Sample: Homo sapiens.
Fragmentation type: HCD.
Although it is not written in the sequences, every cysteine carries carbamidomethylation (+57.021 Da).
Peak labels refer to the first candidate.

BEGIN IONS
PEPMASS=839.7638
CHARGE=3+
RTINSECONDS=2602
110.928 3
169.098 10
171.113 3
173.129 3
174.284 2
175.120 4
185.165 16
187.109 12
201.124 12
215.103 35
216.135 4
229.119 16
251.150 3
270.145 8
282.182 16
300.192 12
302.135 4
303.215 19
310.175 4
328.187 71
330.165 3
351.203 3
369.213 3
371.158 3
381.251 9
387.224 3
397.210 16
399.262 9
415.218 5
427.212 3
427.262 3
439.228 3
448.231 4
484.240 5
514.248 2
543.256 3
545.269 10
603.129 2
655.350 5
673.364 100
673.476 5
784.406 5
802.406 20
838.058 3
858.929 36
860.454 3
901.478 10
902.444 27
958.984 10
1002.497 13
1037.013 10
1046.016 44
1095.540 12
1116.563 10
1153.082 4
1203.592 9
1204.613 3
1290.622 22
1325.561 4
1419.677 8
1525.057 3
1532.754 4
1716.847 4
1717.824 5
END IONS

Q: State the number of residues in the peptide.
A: Its length is 24 residues.

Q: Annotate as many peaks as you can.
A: 303.215 (y2 +RK) | 673.364 (y6) | 802.406 (y7 +E) | 901.478 (y8 +V) | 1116.563 (y10 +SQ) | 1203.592 (y11 +S) | 1290.622 (y12 +S) | 1419.677 (y13 +E) | 1532.754 (y14 +L) | 1716.847 (y16 +PS) | 858.929 (y16²⁺) | 902.444 (y17²⁺ +S) | 958.984 (y18²⁺ +L) | 1002.497 (y19²⁺ +S) | 1046.016 (y20²⁺ +S) | 1095.540 (y21²⁺ +V) | 215.103 (b2 +VD) | 328.187 (b3 +L) | 427.262 (b4 +V) | 655.350 (y6-H2O) | 784.406 (y7-H2O) | 1037.013 (y20-H2O²⁺) | 310.175 (b3-H2O) | 187.109 (a2) | 300.192 (a3) | 399.262 (a4) | 173.129 (internal SL-CO) | 201.124 (internal SL) | 229.119 (internal DL) | 330.165 (internal SLE) | 371.158 (internal PGTD) | 387.224 (internal LVSS) | 415.218 (internal DLVS) | 514.248 (internal PSLES)

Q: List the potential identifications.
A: VDLVSSLSPSLESSSQVEPGTDRK
Chance of being right: 99%

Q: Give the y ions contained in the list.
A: y2, y6, y7, y8, y10, y11, y12, y13, y14, y16, y17, y18, y19, y20 and y21.

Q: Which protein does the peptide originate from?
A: Enoyl-CoA delta isomerase 2 (ECI2, O75521), residues 112 to 135.

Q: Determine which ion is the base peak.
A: m/z: 673.364 | Ion: y6 | Description: the last 6 residues (PGTDRK), charge 1+

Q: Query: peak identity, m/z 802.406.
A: At m/z 802.406: y7, corresponding to the last 7 residues (EPGTDRK), charge 1+.